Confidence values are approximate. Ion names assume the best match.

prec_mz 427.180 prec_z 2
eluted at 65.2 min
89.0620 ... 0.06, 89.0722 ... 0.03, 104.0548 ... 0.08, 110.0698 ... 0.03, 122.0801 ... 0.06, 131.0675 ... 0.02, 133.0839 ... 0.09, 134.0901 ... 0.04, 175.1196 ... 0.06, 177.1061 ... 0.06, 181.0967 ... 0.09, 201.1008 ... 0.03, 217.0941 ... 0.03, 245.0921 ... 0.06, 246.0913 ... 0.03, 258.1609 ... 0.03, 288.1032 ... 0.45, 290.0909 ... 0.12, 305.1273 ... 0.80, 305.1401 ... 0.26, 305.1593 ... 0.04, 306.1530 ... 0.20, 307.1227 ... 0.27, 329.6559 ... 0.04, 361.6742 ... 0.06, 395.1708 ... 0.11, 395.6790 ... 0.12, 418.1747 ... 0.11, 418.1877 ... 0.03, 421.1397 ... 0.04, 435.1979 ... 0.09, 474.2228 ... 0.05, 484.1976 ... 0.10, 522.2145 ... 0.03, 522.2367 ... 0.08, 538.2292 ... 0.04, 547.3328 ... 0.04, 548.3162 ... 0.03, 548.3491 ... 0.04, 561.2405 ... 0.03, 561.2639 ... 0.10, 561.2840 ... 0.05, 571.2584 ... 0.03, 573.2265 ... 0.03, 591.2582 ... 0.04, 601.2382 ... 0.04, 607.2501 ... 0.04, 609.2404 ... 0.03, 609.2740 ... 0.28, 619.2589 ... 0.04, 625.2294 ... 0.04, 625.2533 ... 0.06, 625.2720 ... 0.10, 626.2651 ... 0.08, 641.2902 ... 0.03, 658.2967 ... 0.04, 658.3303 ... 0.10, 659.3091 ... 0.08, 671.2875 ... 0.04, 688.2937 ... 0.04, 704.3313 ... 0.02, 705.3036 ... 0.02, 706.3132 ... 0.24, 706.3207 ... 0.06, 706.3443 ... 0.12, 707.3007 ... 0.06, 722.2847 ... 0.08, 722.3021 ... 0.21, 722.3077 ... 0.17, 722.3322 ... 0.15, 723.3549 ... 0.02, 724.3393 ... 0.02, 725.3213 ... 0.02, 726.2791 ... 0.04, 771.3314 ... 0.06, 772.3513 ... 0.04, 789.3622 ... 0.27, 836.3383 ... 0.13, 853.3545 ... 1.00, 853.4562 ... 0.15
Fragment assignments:
m/z 175.12: y1 +R
m/z 435.20: y3 +EM
m/z 522.24: y4 +S
m/z 609.27: y5 +S
m/z 305.14: y5++
m/z 706.32: y6 +P
m/z 245.09: b2 +M(ox)P
m/z 591.26: y5-H2O
m/z 181.10: b2-CH4SO
m/z 418.17: prec-H2O++
m/z 853.35: prec
m/z 104.05: imm(M)
Top hit: M(ox)PSSEMR
Est. probability: 90%
PTMs: oxidation on M1; Theoretical neutral mass: 852.3470 Da; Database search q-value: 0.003; Protein match: Large ribosomal subunit protein uL2 (rplB, P56030); Observed mass: 852.345 Da

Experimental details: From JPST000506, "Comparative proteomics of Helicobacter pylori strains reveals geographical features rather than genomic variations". Sample details: organism: Helicobacter pylori. Digestion of the proteins employed trypsin.